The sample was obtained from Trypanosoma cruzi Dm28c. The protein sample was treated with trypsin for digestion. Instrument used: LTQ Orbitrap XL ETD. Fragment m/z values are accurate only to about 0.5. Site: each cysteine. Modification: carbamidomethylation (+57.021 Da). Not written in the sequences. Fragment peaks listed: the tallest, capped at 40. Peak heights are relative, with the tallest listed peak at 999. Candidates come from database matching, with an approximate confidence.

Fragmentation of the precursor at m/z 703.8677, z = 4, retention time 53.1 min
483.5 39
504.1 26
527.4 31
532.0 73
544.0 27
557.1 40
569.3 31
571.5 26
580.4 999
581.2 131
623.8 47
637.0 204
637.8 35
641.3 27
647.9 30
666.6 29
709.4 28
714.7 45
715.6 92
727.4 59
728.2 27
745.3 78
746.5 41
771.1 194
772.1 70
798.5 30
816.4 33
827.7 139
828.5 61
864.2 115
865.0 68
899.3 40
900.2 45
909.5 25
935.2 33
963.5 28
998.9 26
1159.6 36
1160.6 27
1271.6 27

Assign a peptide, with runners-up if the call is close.
ATETTAGIAGAAAGQLGVLPPPPGTEEHAK (99%)

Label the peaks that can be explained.
b5 = 504.1; y11++ = 580.4; b8-H2O = 727.4; b8-H2O isotope = 728.2; b8 = 745.3; b8 isotope = 746.5; b18++ = 771.1; b9 = 816.4; b19++ = 827.7; y17++ = 864.2; y19++ = 935.2; y21++ = 998.9; y11 = 1159.6; y11 isotope = 1160.6; b15 = 1271.6

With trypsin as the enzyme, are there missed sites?
Zero missed sites.

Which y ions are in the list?
y11, y17, y19 and y21.